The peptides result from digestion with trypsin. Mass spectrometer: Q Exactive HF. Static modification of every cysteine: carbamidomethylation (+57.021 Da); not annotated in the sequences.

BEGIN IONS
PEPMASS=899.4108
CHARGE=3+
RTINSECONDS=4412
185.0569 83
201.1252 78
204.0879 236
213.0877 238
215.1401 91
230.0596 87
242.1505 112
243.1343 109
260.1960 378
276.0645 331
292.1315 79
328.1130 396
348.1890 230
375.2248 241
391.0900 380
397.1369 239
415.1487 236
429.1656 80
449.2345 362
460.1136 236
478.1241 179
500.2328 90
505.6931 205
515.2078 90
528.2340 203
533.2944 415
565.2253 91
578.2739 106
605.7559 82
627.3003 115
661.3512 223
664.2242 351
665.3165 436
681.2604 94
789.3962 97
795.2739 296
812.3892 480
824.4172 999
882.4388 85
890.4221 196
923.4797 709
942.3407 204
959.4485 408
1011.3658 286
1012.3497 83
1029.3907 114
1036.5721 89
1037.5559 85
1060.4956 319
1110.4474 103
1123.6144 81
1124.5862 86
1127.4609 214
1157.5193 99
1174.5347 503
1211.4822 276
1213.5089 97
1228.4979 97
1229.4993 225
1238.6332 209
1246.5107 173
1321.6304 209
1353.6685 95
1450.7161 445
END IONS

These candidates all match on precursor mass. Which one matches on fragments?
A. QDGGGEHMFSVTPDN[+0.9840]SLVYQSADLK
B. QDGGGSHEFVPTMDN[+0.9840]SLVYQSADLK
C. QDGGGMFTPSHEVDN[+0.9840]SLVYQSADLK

Answer: A (QDGGGEHMFSVTPDN[+0.9840]SLVYQSADLK). How many b and y ions match? 13 for A, 10 for B and 10 for C.

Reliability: 0.90
Labelled peaks: y2 (260.1960), PDN[+0.9840] internal (328.1130), y3 (375.2248), PDN[+0.9840]S internal (415.1487), TPDN[+0.9840] internal (429.1656), PDN[+0.9840]SL internal (528.2340), y5 (533.2944), PDN[+0.9840]SLV internal (627.3003), y6 (661.3512), b7-17 (664.2242), b7 (681.2604), b8-17 (795.2739), y7 (824.4172), y8 (923.4797), b9-17 (942.3407), b10-17 (1029.3907), y9 (1036.5721), y10 (1123.6144), b11-18 (1127.4609), b12-18 (1228.4979), b12-17 (1229.4993), y11 (1238.6332), b12 (1246.5107), y12 (1353.6685), y13 (1450.7161)